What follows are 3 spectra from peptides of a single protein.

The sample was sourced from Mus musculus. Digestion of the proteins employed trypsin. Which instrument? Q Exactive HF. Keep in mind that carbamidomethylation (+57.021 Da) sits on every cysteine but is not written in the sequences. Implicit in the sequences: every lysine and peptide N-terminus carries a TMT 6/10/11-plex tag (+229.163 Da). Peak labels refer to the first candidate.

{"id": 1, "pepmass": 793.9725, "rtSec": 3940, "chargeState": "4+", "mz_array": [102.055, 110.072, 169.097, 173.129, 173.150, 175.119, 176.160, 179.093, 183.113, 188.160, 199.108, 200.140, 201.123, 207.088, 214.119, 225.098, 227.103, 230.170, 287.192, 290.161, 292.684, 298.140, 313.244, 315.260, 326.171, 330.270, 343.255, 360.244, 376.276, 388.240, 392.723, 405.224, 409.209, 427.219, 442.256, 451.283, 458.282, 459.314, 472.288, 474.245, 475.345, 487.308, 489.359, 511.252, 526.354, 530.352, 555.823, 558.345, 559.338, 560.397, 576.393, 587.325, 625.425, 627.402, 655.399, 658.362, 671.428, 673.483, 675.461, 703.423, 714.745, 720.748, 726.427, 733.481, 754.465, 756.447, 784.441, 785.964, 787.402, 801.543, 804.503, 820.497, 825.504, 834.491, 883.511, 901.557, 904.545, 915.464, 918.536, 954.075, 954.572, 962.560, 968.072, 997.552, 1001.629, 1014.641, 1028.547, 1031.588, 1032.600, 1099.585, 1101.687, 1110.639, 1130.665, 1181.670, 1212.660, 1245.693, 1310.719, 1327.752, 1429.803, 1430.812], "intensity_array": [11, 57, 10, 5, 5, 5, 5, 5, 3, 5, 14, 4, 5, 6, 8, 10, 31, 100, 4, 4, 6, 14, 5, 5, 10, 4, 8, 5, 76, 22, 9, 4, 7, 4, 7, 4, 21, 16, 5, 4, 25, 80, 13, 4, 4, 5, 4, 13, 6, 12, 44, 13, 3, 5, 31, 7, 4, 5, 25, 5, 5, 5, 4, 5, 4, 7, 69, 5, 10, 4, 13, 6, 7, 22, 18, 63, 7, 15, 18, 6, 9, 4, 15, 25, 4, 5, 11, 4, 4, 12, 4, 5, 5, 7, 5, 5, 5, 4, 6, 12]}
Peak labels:
m/z 102.06: imm. E
m/z 110.07: imm. H
m/z 169.10: int. PA
m/z 173.13: int. TV-CO
m/z 183.11: int. TV-H2O
m/z 199.11: int. PE-CO
m/z 201.12: int. TV
m/z 207.09: int. HS-H2O
m/z 214.12: int. VN
m/z 225.10: int. HS
m/z 227.10: int. PE
m/z 230.17: cleaved tag
m/z 287.19: b1
m/z 298.14: int. PAE
m/z 326.17: int. PEV
m/z 360.24: a2
m/z 376.28: y1
m/z 388.24: b2
m/z 405.22: int. PAVH
m/z 427.22: int. SLPE
m/z 451.28: y6++
m/z 459.31: a3
m/z 475.35: y2
m/z 487.31: b3
m/z 511.25: int. PAEVN
m/z 526.35: int. KPA
m/z 558.35: int. AEK
m/z 576.39: y3
m/z 625.43: int. KPAV
m/z 627.40: a5
m/z 655.40: b5
m/z 671.43: int. IAEK
m/z 675.46: y4
m/z 756.45: a6
m/z 784.44: b6
m/z 804.50: y5
m/z 834.49: b12++
m/z 883.51: b7
m/z 901.56: y6
m/z 918.54: b14++
m/z 968.07: b15++
m/z 997.55: b8
m/z 1014.64: y7
m/z 1110.64: b9
m/z 1181.67: b10
m/z 1310.72: b11
What it could be:
#1 GTVPAEVNIAEKPAVHSLPEVTVK (confidence 0.99)
Another precursor seems to contribute: LDEAEQLALK [z=2] - b2 458.28, y2 489.36, y3 560.40, b3 587.33, b4 658.36, y4 673.48, b5 787.40, y5 801.54, b6 915.46, b7 1028.55, b8 1099.59, y8 1130.67, y9 1245.69

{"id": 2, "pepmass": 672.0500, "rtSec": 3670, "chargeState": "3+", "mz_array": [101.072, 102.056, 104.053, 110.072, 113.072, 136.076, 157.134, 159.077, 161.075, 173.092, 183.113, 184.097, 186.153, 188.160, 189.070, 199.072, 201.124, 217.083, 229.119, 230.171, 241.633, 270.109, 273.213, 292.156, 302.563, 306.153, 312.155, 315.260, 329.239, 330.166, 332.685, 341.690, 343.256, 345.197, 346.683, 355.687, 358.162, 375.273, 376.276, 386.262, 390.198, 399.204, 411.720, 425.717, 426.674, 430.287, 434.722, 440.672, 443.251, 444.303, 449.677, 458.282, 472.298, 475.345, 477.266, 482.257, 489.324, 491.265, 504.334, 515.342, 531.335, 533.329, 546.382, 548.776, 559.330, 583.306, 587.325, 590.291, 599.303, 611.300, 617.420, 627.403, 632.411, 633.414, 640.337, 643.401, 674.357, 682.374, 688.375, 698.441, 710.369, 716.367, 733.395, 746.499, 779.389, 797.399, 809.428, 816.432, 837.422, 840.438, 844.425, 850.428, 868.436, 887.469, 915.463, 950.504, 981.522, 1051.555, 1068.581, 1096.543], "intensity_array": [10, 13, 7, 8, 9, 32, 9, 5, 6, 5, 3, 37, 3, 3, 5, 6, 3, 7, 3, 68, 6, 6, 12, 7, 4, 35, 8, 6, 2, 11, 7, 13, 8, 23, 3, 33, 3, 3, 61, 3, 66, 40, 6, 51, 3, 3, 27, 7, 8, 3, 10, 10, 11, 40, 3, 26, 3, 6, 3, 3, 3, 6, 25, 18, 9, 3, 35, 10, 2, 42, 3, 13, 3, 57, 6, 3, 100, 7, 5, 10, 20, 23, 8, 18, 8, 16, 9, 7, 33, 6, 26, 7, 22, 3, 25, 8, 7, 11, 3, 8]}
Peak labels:
m/z 102.06: imm. E
m/z 110.07: imm. H
m/z 159.08: int. SA
m/z 173.09: int. TA
m/z 183.11: int. IS-H2O
m/z 199.07: int. DT-H2O
m/z 201.12: int. IS
m/z 217.08: int. DT
m/z 229.12: int. EV
m/z 230.17: cleaved tag
m/z 241.63: b2++
m/z 306.15: b3++
m/z 312.16: int. LDT-H2O
m/z 330.17: int. LDT
m/z 345.20: b1
m/z 346.68: b4-H2O++
m/z 355.69: b4++
m/z 376.28: y1
m/z 390.20: b5-H2O++
m/z 399.20: b5++
m/z 425.72: b6-H2O++
m/z 434.72: b6++
m/z 475.35: y2
m/z 482.26: b2
m/z 491.27: b7++
m/z 546.38: y3
m/z 548.78: b8++
m/z 583.31: a3
m/z 590.29: b9-H2O++
m/z 599.30: b9++
m/z 611.30: b3
m/z 633.41: y4
m/z 682.37: a4
m/z 710.37: b4
m/z 746.50: y5
m/z 779.39: b5-H2O
m/z 797.40: b5
m/z 840.44: a6
m/z 850.43: b6-H2O
m/z 868.44: b6
m/z 981.52: b7
m/z 1096.54: b8
What it could be:
#1 DHEVSALDTAISAVK (confidence 0.99)

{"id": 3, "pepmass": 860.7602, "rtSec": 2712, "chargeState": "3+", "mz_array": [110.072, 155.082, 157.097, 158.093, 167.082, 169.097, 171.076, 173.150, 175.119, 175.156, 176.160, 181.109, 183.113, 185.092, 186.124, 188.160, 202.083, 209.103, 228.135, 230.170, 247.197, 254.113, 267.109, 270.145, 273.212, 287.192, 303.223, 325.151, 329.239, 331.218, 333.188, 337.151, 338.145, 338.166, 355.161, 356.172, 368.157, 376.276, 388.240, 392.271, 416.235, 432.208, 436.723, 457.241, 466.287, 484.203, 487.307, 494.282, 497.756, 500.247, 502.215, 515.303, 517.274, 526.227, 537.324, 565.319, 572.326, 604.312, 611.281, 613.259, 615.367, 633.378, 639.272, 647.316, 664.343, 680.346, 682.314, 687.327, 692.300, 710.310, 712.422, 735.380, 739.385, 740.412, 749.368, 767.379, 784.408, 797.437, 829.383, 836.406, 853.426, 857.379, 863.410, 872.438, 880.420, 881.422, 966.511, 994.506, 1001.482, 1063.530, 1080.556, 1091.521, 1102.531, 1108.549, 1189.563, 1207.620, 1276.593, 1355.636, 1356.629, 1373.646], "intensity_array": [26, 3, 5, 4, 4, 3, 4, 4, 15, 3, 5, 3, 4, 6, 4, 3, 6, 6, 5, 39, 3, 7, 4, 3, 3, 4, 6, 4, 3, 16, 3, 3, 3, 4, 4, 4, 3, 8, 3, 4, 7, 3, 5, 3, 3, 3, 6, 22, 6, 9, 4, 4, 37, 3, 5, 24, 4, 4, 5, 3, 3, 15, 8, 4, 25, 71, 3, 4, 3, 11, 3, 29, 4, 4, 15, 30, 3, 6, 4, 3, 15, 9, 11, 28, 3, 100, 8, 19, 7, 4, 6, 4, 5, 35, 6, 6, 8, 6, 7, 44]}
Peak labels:
m/z 110.07: imm. H
m/z 157.10: int. PS-CO
m/z 158.09: y1-NH3
m/z 167.08: int. PS-H2O
m/z 175.12: y1
m/z 181.11: int. HA-CO
m/z 185.09: int. PS
m/z 202.08: int. SN
m/z 209.10: int. HA
m/z 228.14: int. NL
m/z 230.17: cleaved tag
m/z 267.11: int. EH
m/z 303.22: a1
m/z 331.22: b1
m/z 333.19: y3
m/z 338.15: int. EHA
m/z 356.17: int. HAF
m/z 368.16: int. TEH
m/z 436.72: y8++
m/z 466.29: a2
m/z 494.28: b2
m/z 500.25: y5-NH3
m/z 502.22: int. PSSTE
m/z 517.27: y5
m/z 537.32: a3
m/z 565.32: b3
m/z 639.27: int. PSSTEH
m/z 647.32: y6-NH3
m/z 664.34: y6
m/z 680.35: b4
m/z 687.33: y13++
m/z 735.38: y7
m/z 739.39: a5
m/z 749.37: b5-H2O
m/z 767.38: b5
m/z 853.43: a6
m/z 863.41: b6-H2O
m/z 872.44: y8
m/z 881.42: b6
m/z 966.51: a7
m/z 994.51: b7
m/z 1001.48: y9
m/z 1080.56: a8
m/z 1091.52: b8-NH3
m/z 1102.53: y10
m/z 1108.55: b8
m/z 1189.56: y11
m/z 1207.62: b9
m/z 1276.59: y12
m/z 1355.64: y13-H2O
m/z 1356.63: y13-NH3
m/z 1373.65: y13
What it could be:
#1 TYADSNLNVPSSTEHAFPSSAR (confidence 0.99)

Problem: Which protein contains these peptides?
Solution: Cardiomyopathy-associated protein 5 (Cmya5, Q70KF4).